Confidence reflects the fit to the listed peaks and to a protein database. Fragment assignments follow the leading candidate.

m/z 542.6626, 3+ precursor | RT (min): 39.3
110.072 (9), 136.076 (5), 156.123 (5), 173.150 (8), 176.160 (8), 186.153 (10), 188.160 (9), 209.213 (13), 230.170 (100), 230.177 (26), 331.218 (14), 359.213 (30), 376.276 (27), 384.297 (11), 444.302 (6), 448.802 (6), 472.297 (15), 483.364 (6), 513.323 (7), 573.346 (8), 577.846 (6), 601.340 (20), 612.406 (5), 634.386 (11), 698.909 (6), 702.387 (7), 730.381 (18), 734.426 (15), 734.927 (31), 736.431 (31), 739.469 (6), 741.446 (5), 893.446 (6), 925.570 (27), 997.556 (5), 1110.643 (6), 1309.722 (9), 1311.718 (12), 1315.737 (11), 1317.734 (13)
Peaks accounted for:
376.276,y1
448.802,y3^2
513.323,y4^2
577.846,y5^2
634.386,y6^2
359.213,b1
472.297,b2
601.340,b3
730.381,b4
893.446,b5
331.218,a1
444.302,a2
573.346,a3
702.387,a4
136.076,Imm-Y
230.170,intact tag
Top hit: [TMT6plex]-EIEEYK[TMT6plex]K[TMT6plex] [leaning, 70%]; else [TMT6plex]-ELEEYK[TMT6plex]K[TMT6plex] [doubtful, 25%]

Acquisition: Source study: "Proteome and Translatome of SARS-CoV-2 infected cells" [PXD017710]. The biological source of the sample is Homo sapiens. The protease used was trypsin. Which instrument and fragmentation? Q Exactive HF and HCD.